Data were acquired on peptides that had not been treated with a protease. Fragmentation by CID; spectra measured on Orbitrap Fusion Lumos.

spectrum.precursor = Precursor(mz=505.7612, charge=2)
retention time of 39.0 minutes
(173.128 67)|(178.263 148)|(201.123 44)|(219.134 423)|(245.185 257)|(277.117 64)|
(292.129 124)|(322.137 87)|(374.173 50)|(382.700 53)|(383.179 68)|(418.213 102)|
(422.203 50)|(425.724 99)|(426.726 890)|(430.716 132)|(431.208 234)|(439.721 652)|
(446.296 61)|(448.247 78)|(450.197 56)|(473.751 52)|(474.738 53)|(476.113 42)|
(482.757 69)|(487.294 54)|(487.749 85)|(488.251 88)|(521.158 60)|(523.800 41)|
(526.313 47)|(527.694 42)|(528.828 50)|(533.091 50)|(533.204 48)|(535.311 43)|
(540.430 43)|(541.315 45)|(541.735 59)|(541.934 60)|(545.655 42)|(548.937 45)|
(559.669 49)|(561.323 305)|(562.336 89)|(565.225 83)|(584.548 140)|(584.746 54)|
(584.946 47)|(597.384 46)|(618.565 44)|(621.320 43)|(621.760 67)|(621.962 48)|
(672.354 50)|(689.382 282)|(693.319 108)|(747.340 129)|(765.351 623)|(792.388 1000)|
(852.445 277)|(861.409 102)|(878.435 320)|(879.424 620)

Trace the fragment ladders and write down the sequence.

Given a precursor m/z of 505.7612 and a charge of 2+, the neutral mass equals 1009.508 Da.

y fragments, read from the C-terminus, starting with one water and one proton (19.018):
y2 219.134: +200.116 = possibly L/I + S, or T + V (order not shown)
y4 446.296: +227.162 = possibly K + V (order not shown)
y5 561.323: +115.027 = D
y6 689.382: +128.059 = Q
y7 852.445: +163.063 = Y
What remains between the final y ion and the whole peptide (MH+)? 158.07 = possibly A + S, or G + T (order not shown)

Reading from the N-terminal end, the b series starts at a proton (1.007):
b 322.137: +321.130 = residues left unassigned
b 450.197: +128.060 = Q
b 565.225: +115.028 = D
b 693.319: +128.094 = K
b 792.388: +99.069 = V
b 879.424: +87.036 = S
Between the last b ion and the whole peptide (MH+ - H2O): 113.08 = L/I

Combined: [158.07 Da]YQDKVSL. These steps give only the mass of each gap. Leu and Ile weigh the same, so both are written L.

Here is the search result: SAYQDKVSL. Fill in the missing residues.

SA weighs 158.069, for the gap of 158.07.
Whole peptide: calculated 1009.508 Da, measured 1009.508.

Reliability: 99%
Fragment matches: 219.134: y2 +SL | 446.296: y4 +KV | 561.323: y5 +D | 689.382: y6 +Q | 852.445: y7 +Y | 426.726: y7^2 | 322.137: b3 +SAY | 450.197: b4 +Q | 565.225: b5 +D | 693.319: b6 +K | 792.388: b7 +V | 879.424: b8 +S | 201.123: y2-18 | 672.354: y6-17 | 418.213: y7-17^2 | 861.409: b8-18 | 431.208: b8-18^2 | 422.203: a4 | 292.129: internal-YQ